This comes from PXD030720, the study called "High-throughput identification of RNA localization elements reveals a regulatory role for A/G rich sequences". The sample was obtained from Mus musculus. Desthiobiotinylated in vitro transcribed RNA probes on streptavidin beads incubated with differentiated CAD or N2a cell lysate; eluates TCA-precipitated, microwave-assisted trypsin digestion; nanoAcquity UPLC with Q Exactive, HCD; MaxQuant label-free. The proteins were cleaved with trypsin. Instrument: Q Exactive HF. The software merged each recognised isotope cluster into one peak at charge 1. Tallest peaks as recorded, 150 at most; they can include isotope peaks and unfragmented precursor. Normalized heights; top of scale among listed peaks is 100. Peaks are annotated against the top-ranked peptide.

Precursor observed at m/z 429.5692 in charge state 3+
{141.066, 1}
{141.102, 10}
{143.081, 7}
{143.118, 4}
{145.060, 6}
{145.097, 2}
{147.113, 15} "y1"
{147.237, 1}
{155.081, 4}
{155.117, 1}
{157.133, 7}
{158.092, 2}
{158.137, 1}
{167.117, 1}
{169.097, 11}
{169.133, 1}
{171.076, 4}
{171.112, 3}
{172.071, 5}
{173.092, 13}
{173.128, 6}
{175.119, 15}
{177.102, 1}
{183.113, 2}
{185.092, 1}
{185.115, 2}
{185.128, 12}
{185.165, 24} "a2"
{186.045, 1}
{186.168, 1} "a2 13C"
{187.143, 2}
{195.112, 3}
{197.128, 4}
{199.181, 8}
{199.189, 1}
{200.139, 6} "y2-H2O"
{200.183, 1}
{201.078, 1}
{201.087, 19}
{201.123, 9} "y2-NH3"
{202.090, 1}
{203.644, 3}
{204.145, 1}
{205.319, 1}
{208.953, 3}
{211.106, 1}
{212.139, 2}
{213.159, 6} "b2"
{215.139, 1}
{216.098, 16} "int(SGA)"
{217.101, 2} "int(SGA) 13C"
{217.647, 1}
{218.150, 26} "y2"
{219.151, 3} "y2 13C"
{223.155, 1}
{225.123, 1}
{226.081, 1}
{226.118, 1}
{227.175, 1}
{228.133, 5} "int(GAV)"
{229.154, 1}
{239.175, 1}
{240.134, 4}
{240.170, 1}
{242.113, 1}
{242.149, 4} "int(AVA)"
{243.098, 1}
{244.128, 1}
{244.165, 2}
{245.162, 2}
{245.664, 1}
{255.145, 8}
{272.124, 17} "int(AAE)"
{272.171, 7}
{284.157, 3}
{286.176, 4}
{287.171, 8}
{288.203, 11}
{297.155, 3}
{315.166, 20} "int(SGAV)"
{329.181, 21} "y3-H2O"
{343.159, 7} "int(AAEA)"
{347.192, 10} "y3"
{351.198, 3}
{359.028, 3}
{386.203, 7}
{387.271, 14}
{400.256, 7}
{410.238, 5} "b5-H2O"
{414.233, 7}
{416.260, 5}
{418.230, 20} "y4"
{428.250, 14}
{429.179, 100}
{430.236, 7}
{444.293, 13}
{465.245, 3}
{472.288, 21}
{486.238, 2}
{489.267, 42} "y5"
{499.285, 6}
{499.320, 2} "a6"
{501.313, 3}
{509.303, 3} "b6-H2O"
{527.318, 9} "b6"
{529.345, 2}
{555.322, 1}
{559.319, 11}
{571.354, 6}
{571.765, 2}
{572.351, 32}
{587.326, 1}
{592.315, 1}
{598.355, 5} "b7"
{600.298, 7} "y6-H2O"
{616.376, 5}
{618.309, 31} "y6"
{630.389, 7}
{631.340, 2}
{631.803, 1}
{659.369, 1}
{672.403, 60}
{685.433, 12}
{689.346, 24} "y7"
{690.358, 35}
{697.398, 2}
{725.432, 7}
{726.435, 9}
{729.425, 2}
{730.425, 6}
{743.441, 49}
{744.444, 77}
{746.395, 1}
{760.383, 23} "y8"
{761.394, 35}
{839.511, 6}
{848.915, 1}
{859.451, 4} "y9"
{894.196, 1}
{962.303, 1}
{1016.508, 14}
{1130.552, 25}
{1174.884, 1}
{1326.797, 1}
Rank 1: VLSGAVAAEAAEAK
Match confidence: near certain
Formula: C55H95N15O20; Calculated monoisotopic mass: 1285.6878 Da; Mass error: -1.6 ppm; Backbone bonds with an ion: 10 of 13; Taxon: Mus musculus